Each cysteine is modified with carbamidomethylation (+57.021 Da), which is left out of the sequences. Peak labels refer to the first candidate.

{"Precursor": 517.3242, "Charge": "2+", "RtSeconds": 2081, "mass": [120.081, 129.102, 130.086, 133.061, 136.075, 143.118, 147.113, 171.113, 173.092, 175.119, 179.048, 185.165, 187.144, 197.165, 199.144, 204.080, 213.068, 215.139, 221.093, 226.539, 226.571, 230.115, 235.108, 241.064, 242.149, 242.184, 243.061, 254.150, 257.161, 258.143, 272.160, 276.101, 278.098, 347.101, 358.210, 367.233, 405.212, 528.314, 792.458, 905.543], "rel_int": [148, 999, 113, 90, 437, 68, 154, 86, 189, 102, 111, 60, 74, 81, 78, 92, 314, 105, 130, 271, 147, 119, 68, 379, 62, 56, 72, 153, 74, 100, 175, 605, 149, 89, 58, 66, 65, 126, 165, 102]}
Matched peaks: [(147.113, "y1+ +K"), (792.458, "y6+"), (905.543, "y7+ +L"), (242.184, "b2+ +KL"), (129.102, "y1-H2O+"), (130.086, "y1-NH3+"), (257.161, "y2-H2O+"), (258.143, "y2-NH3+"), (136.075, "Y immonium")]
Putative peptide: KLYLQIQK
Confidence: likely, 65%

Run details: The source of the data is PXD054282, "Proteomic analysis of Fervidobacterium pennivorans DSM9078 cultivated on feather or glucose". The sample is from Fervidobacterium pennivorans DSM 9078. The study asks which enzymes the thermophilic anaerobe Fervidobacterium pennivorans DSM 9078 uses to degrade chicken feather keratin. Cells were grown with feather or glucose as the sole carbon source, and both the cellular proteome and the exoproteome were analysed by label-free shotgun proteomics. Recorded for this sample: strain: DSM 9078; genome: CP003260. Protease: trypsin. The instrument in this experiment was Orbitrap Exploris 480.